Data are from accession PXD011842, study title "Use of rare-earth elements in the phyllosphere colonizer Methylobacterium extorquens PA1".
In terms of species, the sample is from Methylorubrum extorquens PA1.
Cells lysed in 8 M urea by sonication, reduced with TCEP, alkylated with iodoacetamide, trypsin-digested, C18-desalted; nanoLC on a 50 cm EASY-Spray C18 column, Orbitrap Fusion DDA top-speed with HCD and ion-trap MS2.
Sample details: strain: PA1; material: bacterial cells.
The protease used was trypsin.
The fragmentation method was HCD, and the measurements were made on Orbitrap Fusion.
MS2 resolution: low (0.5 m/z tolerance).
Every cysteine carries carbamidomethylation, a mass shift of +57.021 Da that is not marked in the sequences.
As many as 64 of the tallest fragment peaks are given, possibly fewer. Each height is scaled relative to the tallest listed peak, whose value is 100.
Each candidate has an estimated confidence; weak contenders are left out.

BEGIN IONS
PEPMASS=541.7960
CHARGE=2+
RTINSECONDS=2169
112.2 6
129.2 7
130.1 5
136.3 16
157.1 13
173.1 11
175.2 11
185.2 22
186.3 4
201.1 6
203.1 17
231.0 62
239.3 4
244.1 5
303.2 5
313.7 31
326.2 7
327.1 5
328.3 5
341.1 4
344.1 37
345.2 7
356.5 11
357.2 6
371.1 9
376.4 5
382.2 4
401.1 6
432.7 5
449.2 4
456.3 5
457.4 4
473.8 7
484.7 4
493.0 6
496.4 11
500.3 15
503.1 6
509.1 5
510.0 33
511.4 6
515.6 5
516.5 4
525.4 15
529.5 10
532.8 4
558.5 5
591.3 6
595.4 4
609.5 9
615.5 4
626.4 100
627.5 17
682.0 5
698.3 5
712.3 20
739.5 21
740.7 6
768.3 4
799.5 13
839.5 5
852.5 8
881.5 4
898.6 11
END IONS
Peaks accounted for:
mz,ion
626.4,y6
231.0,b2
344.1,b3
313.7,y6 2+
739.5,y7
203.1,a2
627.5,y6 isotope
157.1,y1-H2O
175.2,y1
529.5,y5
852.5,y8
326.2,b3-H2O
511.4,y5-H2O
740.7,y7 isotope
357.2,y3-H2O
532.8,parent-H2O 2+
Candidate: TEILPPGEAR [99%]
Modified residues: none | Formula: C47H79N13O16 | Theoretical neutral mass: 1081.5768 Da | Precursor mass error: +0.6 ppm | Intensity explained: 49%